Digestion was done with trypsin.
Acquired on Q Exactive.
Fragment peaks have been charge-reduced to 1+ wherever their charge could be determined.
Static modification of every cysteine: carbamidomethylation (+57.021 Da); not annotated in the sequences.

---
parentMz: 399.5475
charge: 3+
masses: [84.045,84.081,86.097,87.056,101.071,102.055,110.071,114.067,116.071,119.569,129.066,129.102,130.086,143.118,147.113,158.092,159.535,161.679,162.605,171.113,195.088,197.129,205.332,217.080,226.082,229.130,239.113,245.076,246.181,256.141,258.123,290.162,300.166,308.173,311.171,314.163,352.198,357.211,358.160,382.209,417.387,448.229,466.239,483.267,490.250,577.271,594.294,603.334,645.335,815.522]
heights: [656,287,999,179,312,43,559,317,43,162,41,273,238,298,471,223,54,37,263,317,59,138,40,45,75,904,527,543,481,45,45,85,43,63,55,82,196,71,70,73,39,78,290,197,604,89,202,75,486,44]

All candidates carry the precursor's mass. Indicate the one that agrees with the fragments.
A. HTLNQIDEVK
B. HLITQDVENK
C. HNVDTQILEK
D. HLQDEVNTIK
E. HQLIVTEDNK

A fits best. Matches among the b and y ions: 8 for A, 1 for B, 1 for C, 2 for D and 1 for E.

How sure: very strong, 99%
Marked peaks: 147.11: y1+ | 246.18: y2+ | 490.25: y4+ | 603.33: y5+ | 239.11: b2+ | 352.20: b3+ | 466.24: b4+ | 594.29: b5+ | 129.10: y1-H2O+ | 130.09: y1-NH3+ | 357.21: y3-H2O+ | 448.23: b4-H2O+ | 577.27: b5-NH3+ | 217.08: internal-DE-CO | 245.08: internal-DE | 358.16: internal-IDE | 84.05: imm E-H2O | 84.08: imm K-NH3 | 86.10: imm L/I | 87.06: imm N | 101.07: imm Q | 102.06: imm E | 110.07: imm H